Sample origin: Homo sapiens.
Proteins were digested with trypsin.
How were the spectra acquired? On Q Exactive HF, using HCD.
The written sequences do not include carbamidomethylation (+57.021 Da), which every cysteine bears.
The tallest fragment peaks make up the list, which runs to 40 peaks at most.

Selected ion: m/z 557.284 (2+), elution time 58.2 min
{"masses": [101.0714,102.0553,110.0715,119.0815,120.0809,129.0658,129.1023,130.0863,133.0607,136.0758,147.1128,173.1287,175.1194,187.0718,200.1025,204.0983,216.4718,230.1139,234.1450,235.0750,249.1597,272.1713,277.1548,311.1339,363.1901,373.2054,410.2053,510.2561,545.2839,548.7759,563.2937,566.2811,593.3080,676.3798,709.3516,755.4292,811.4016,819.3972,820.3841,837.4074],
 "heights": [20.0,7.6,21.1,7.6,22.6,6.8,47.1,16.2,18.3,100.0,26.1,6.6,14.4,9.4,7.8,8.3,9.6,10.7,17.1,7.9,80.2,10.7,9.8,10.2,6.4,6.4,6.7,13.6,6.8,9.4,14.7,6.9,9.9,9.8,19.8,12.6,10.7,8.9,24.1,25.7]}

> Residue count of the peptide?
9 residues.

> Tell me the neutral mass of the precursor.
The value is 1112.553 Da, the product of (m/z − 1.00728) and 2.

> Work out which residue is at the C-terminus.
Lysine, K.

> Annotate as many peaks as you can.
imm(Y): 136.0758
a2: 249.1597
y1-H2O: 129.1023
y1: 147.1128
y7: 837.4074
y7-NH3: 820.3841
imm(F): 120.0809
imm(Q): 101.0714
y6: 709.3516
y2: 234.1450
y1-NH3: 130.0863
y4: 510.2561
b2: 277.1548
y7-H2O: 819.3972
int QA: 200.1025
imm(E): 102.0553
y7-H2O 2+: 410.2053
y3: 363.1901

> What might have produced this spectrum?
YIQAQFESK
Confidence in the match: 99%

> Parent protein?
Guanine nucleotide-binding protein G(o) subunit alpha (GNAO1, P09471), residues 303 to 311.